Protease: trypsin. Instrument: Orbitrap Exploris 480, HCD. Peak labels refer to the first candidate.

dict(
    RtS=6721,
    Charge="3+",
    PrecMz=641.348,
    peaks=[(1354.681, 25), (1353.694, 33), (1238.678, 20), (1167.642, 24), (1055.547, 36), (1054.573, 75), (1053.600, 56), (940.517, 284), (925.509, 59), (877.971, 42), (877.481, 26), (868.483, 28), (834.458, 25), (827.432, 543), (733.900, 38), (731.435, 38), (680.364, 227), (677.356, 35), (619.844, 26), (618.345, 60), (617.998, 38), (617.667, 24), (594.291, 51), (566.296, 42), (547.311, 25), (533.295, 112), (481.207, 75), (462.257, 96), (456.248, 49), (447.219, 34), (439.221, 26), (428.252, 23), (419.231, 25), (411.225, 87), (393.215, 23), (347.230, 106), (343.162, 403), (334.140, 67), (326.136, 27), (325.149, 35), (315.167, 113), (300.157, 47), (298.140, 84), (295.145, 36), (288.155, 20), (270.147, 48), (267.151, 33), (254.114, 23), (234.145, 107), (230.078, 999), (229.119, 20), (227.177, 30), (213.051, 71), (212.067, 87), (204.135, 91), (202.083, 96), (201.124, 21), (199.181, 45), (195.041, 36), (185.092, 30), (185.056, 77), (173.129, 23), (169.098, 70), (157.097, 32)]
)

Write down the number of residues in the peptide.
Number of residues: 19.

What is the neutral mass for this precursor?
Multiplying (m/z − 1.00728) by 3 gives a neutral mass of 1921.022 Da.

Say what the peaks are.
m/z 204.14: y2
m/z 547.31: y5
m/z 618.35: y6
m/z 731.44: y7
m/z 925.51: y9
m/z 1167.64: y11
m/z 1238.68: y12
m/z 619.84: y12(2+)
m/z 1353.69: y13
m/z 677.36: y13(2+)
m/z 733.90: y14(2+)
m/z 877.48: y17(2+)
m/z 617.67: y18(3+)
m/z 169.10: b2
m/z 343.16: b4
m/z 456.25: b5
m/z 868.48: b9
m/z 315.17: y3-H2O
m/z 428.25: y4-H2O
m/z 325.15: b4-H2O
m/z 270.15: internal SSL-H2O
m/z 288.16: internal SSL
m/z 300.16: internal LDA
m/z 618.00: y18(3+) isotope

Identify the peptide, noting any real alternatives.
APSSLLDALEGHLATLEGK
Chance of being right: 99%
Probably mixed in: DNLLFFADLSK/2 at m/z 641.84, with b2 230.08, y2 234.15, y3 347.23, y4 462.26, y5 533.30, y6 680.36, y7 827.43, y8 940.52, y9 1053.60